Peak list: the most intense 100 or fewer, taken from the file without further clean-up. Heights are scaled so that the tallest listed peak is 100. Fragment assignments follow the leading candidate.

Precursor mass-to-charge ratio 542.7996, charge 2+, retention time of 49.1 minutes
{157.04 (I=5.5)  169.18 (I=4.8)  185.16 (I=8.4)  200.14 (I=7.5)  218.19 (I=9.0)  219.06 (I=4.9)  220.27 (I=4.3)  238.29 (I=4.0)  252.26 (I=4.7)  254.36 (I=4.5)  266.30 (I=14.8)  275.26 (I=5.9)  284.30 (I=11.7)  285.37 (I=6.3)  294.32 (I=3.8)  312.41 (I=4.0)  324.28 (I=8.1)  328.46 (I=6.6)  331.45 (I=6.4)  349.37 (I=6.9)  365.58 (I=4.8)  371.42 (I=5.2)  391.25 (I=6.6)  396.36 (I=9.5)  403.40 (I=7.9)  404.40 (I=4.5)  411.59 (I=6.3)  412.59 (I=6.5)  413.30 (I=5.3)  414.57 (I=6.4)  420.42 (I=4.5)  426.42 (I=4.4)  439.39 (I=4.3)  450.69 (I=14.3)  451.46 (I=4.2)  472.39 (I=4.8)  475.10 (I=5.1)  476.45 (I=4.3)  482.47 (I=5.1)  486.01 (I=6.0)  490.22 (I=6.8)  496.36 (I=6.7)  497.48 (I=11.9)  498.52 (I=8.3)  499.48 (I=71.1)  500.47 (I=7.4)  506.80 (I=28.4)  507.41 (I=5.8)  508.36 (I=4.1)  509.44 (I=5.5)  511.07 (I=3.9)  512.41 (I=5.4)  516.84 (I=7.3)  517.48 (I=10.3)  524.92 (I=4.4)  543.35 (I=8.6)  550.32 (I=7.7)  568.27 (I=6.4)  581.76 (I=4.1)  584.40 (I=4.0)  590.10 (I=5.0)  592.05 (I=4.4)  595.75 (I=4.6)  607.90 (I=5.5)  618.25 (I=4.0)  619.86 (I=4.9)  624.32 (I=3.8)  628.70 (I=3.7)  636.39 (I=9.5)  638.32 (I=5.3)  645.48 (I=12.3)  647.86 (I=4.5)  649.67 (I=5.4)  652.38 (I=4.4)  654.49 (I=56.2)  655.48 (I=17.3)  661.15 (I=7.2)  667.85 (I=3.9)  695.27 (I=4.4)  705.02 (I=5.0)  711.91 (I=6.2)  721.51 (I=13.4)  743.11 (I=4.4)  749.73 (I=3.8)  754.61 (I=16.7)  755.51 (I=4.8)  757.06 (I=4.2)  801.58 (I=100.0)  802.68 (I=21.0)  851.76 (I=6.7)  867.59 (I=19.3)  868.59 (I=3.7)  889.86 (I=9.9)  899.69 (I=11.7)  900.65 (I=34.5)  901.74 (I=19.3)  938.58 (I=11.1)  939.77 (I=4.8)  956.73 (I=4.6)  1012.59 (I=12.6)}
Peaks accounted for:
y2 218.19
y3 331.45
y4 517.48
y5 654.49
y6 801.58
y7 900.65
y8++ 499.48
b2 185.16
b3 284.30
b6 754.61
b7 867.59
b8 938.58
b3-H2O 266.30
b4-H2O 413.30
b5-H2O 550.32
y5 iso1 655.48
b6 iso1 755.51
y6 iso1 802.68
b7 iso1 868.59
y7 iso1 901.74
b8 iso1 939.77
Proposed sequence: SPVFHWLAK
How sure: 99%
Next best: -
Molecular formula: C54H77N13O11
Share of listed intensity explained: 48%
Backbone bonds with an ion: 8 of 8
Neutral mass: 1083.585 Da

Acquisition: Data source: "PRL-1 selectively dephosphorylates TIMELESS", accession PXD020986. Species of origin: Drosophila melanogaster. Experimental condition: strain: S2; material: cells, immunoprecipitated gel band. Protease for the digest: trypsin. Instrument and fragmentation method: LTQ Orbitrap Elite, CID. The fragment scans are low resolution (about ±0.5 m/z).